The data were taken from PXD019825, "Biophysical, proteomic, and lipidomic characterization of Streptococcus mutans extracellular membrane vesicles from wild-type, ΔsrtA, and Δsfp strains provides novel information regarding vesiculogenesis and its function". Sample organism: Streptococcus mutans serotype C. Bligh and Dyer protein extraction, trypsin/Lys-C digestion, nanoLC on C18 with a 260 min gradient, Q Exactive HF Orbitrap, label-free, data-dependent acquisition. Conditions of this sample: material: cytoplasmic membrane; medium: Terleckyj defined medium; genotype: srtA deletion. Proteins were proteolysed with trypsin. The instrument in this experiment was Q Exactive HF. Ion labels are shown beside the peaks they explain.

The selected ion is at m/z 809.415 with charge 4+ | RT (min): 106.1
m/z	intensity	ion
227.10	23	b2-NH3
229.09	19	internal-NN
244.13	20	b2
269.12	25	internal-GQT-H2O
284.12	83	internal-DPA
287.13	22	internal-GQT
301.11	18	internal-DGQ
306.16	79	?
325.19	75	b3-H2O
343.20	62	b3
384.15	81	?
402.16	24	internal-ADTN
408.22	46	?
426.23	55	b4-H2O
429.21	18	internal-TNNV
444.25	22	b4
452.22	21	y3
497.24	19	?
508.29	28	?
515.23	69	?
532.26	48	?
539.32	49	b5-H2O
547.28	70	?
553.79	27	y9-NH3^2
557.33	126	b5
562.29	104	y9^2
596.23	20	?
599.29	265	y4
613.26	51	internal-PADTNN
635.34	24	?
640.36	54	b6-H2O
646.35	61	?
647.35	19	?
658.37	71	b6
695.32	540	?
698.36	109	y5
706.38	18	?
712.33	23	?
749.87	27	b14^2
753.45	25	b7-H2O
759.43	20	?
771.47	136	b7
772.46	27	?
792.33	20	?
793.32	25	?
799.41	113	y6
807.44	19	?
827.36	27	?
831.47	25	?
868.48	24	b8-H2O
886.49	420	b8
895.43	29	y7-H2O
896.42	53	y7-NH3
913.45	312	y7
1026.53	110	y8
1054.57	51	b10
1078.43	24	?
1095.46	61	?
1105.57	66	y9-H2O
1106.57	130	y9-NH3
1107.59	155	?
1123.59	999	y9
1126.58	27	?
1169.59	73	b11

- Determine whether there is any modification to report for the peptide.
  The answer is no.

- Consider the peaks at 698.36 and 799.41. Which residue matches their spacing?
  Subtraction gives 101.05, which matches the residue mass of threonine (T) (101.05).

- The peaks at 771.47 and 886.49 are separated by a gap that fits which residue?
  Spacing 115.02 -> aspartate (D), residue mass 115.03.

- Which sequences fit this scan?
  KDVTLTLDPADTNNVDGQTIPLNTVFNYR - 99%

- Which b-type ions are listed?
  b2, b3, b4, b5, b6, b7, b8, b10, b11 and b14.

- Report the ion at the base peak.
  That peak, m/z 1123.59, is y9: the last 9 residues (PLNTVFNYR), charge 1+.